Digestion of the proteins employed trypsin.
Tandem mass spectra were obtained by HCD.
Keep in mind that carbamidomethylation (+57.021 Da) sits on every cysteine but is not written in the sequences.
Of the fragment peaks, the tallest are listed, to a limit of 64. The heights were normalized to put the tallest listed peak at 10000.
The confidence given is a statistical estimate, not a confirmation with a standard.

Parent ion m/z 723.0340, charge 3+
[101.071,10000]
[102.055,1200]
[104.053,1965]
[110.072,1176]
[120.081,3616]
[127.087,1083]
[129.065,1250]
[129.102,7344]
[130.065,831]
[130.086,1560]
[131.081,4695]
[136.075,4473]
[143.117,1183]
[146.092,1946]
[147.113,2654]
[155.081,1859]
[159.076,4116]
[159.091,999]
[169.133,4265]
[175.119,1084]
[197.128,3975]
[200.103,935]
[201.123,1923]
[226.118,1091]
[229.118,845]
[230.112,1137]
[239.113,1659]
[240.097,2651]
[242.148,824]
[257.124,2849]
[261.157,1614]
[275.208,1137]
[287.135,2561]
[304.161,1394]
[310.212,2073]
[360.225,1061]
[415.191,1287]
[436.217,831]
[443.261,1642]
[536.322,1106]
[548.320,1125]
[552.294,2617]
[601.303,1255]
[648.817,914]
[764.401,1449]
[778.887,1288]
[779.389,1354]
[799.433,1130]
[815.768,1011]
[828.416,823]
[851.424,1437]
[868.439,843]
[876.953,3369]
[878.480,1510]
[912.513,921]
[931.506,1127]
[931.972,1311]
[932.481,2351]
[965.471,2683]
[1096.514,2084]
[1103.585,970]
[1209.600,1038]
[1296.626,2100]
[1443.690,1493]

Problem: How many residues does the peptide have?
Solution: A total of 20 residues.

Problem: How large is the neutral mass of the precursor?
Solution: In daltons, 2166.080, from (m/z − 1.00728) × 3.

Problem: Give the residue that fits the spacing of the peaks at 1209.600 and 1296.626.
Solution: A residue mass of 87.032, that of serine (S), matches the observed gap of 87.026.

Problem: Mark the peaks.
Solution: 147.113 [y1 +K] | 275.208 [y2 +K] | 548.320 [y5 +AAM] | 764.401 [y7 +SE] | 851.424 [y8 +S] | 965.471 [y9 +N] | 1096.514 [y10 +M] | 1209.600 [y11 +L] | 1296.626 [y12 +S] | 648.817 [y12^2] | 1443.690 [y13 +F] | 778.887 [y14^2 +L] | 828.416 [y15^2 +V] | 876.953 [y16^2 +P] | 159.076 [b2 +SA] | 287.135 [b3 +Q] | 415.191 [b4 +Q] | 129.102 [y1-H2O] | 130.086 [y1-NH3] | 868.439 [y16-NH3^2] | 931.972 [y17-H2O^2] | 932.481 [y17-NH3^2] | 131.081 [a2] | 310.212 [internal-PVL] | 360.225 [internal-VLF] | 101.071 [imm. Q] | 102.055 [imm. E] | 104.053 [imm. M] | 120.081 [imm. F] | 779.389 [y14^2+i]

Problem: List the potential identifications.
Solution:
1. SAQQPVLFSLMNSSEAAMKK [99%]

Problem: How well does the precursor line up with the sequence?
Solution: From the calculated m/z, 723.0344, an error of -0.5 ppm follows.